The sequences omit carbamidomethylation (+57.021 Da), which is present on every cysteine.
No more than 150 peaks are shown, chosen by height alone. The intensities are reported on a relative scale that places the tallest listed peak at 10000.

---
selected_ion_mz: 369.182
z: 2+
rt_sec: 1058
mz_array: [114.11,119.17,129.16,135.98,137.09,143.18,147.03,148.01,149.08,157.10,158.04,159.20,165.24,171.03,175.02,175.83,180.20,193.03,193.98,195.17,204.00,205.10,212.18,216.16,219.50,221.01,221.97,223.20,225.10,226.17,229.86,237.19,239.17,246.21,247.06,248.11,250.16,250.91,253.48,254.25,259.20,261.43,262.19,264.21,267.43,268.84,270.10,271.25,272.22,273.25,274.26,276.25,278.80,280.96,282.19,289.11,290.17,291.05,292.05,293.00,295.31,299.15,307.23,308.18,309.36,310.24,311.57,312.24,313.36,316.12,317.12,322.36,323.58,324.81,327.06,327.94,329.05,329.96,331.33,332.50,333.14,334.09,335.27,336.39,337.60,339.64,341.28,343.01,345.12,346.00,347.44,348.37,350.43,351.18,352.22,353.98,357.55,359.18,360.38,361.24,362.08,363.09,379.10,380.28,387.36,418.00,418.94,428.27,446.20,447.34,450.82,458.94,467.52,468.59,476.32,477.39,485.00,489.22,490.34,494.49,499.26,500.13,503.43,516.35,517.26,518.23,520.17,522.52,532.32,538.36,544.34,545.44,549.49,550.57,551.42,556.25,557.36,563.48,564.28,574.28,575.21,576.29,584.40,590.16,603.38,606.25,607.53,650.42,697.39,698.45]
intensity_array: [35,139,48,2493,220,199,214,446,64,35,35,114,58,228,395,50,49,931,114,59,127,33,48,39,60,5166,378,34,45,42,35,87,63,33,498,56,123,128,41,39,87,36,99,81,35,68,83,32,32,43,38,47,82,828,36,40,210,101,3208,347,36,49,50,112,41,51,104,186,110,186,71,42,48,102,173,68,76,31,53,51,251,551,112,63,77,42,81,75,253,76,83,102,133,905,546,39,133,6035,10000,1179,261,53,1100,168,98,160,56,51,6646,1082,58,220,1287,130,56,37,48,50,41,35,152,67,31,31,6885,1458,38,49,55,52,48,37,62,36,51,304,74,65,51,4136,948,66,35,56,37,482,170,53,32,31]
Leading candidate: YGASPSR - 99%
Formula: C31H48N10O11; Matched intensity: 73%; From protein: Peptidoglycan endopeptidase LytE (HNR31_002830, A0A7V9Z8J9); Neutral mass: 736.349 Da; Specificity: one end was not made by the enzyme; Stretches of unproven order: P5-S6
Marked peaks: 175.02: y1; 193.03: a2; 221.01: b2; 292.05: b3; 351.18: a4; 359.18: y3; 360.38: parent-H2O(2+); 379.10: b4; 380.28: b4 M+1; 446.20: y4; 447.34: y4 M+1; 517.26: y5; 518.23: y5 M+1; 556.25: y6-H2O; 557.36: y6-H2O M+1; 574.28: y6; 575.21: y6 M+1

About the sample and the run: The biological material was derived from Thermaerobacillus caldiproteolyticus. Conditions of this sample: strain: 1A02591; material: culture supernatant (secretome); medium: casein medium (0.3% casein, 0.2% yeast extract, artificial seawater, pH 7.5); time: 12 h growth at 55°C; extract: TCA/acetone precipitated proteins, trypsin digest; genome: JAEILW000000000. The protein sample was treated with trypsin for digestion. The peptide ions were fragmented by CID; the mass spectrometer was LTQ Orbitrap Elite. Fragments were measured at unit resolution, so match them within 0.5 m/z.